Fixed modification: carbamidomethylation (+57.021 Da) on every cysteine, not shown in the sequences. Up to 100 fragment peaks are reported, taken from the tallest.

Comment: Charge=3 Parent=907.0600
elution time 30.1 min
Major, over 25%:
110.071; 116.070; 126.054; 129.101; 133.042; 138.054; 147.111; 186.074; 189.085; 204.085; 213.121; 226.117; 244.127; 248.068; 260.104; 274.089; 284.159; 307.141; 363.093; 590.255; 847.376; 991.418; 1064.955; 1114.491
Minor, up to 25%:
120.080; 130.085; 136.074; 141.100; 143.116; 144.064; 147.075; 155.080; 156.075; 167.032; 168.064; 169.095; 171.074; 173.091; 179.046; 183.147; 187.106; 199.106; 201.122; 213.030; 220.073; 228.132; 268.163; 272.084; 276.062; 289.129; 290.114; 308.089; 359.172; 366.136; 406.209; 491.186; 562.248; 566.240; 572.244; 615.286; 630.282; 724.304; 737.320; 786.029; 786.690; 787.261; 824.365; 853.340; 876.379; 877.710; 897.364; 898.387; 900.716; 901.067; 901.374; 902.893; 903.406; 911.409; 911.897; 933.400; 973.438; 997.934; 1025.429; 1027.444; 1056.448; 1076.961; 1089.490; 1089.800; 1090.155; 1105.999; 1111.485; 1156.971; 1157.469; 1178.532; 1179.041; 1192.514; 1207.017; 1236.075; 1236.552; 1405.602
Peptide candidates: {"SCDKVFCQPWQRCIEGTCVCK at M+1": "90%"}
Modified residues: only the fixed ones | Theoretical neutral mass: 2717.1641 Da | Matched intensity: 46% | Cleavages seen: 14 of 20 | From protein: Complement factor I (CFI, P05156) | Location: 42-62 | Organism: Homo sapiens | Residues the ladder does not order: P9-I14, G16-T17
Peak identities:
147.111: y1
307.141: y2
406.209: y3
566.240: y4
724.304: y6
853.340: y7
847.376: y13++
911.409: y14++
991.418: y15++
1064.955: y16++
1114.491: y17++
1178.532: y18++
786.029: y18+++
824.365: y19+++
877.710: y20+++
248.068: b2
363.093: b3
491.186: b4
590.255: b5
737.320: b6
933.400: b14++
997.934: b15++
1076.961: b17++
1156.971: b18++
129.101: y1-H2O
130.085: y1-NH3
289.129: y2-H2O
290.114: y2-NH3
902.893: y14-NH3++
1056.448: y16-NH3++
572.244: b5-H2O
220.073: a2
900.716: precursor-H2O+++
120.080: imm. F
133.042: imm. C(cam)
1157.469: b18++ iso1
1179.041: y18++ iso1

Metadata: Species of origin: Homo sapiens. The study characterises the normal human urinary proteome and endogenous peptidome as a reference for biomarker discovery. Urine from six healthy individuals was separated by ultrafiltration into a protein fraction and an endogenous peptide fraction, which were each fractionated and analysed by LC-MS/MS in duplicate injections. Ion dissociation was performed by HCD.